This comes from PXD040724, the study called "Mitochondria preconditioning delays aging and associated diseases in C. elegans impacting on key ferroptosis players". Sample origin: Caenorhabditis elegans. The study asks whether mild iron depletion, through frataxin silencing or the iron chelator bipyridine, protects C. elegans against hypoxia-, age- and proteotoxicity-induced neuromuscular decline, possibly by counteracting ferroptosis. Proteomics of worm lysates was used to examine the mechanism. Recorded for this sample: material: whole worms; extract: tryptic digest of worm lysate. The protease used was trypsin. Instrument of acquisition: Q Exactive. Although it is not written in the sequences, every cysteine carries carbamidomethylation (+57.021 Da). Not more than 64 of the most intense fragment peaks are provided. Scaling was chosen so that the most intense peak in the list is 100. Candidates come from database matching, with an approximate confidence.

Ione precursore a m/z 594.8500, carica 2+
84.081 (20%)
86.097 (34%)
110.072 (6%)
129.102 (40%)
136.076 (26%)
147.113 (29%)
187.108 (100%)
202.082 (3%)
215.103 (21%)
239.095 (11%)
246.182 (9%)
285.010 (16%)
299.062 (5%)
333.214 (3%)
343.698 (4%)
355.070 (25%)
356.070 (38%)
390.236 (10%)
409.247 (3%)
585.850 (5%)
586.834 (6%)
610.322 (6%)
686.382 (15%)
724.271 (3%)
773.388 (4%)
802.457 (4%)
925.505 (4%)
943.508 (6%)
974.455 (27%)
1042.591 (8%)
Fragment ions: y1 (147.113) | y2 (246.182) | y3 (333.214) | y4 (390.236) | b6 (686.382) | b6(2+) (343.698) | b10 (1042.591) | y1-H2O (129.102) | b9-H2O (925.505) | p-H2O(2+) (585.850) | immonium K-NH3 (84.081) | immonium L/I (86.097)
Call: RTDSLLIGSVK, probability 99%
Mods: none
Theoretical neutral mass: 1187.6874 Da
Intensity explained: 37%
Cleavages seen: 5 of 10
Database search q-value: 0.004
Protein: Fatty acid synthase (fasn-1, P91871)
Residues: 352-362
Organism: Caenorhabditis elegans
Probably co-isolated: DVSNYNSYVK [z=2] - b2 (215.103) | y3 (409.247) | y5 (610.322) | y6 (773.388) | y8 (974.455)